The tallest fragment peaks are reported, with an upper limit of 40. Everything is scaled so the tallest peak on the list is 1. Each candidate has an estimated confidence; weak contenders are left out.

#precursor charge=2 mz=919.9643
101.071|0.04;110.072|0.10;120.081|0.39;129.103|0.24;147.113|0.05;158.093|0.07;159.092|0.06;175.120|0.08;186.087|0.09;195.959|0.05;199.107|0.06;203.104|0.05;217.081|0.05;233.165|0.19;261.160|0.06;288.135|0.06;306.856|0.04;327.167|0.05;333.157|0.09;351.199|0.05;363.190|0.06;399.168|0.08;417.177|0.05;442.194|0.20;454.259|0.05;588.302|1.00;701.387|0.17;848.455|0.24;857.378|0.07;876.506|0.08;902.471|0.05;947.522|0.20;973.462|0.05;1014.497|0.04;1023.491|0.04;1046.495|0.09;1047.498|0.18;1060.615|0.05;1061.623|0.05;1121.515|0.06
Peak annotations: 147.113 (y1 +K), 363.190 (y3 +TD), 588.302 (y5 +PQ), 701.387 (y6 +L), 848.455 (y7 +F), 947.522 (y8 +V), 1060.615 (y9 +I), 186.087 (b2 +QG), 333.157 (b3 +F), 129.103 (y1-H2O), 417.177 (b4-NH3), 973.462 (b9-H2O), 1121.515 (b10-NH3), 101.071 (a1), 158.093 (a2), 217.081 (internal DT), 233.165 (internal FL-CO), 261.160 (internal FL), 327.167 (internal PQT), 442.194 (internal PQTD), 120.081 (imm(F)), 1061.623 (y9 isotope)
Top hit: QGFTEDTIVFLPQTDK 0.99
PTMs: none | Calculated monoisotopic mass: 1837.9098 Da | Share of listed intensity explained: 73% | Bonds covered: 9 of 15 | Protein: Prostaglandin-H2 D-isomerase (PTGDS, P41222) | Species: Homo sapiens | Specificity: one end was not made by the enzyme | Order not shown by the fragments: Q1-G2, T4-T7, P12-Q13, T14-D15

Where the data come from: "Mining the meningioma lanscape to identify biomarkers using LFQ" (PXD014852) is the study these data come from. The sample was taken from Homo sapiens. Label-free global proteomics of surgically resected meningioma tissue and non-tumor controls (dura and arachnoid mater) from individual patients, analysed by WHO grade and radiological parameters to find prognostic markers. This deposit contains a single run from a meningioma tissue sample. Snap-frozen tissue washed in PBS, lysed in 8 M urea with sonication, trypsin digested, C18 cleanup; 1 µg peptides on nano-LC Q Exactive, 240 min gradient, label-free DDA. Experimental condition: material: brain tumor tissue; clinical group: meningioma. Protein digestion was performed with trypsin. Spectra were recorded on Q Exactive using HCD fragmentation.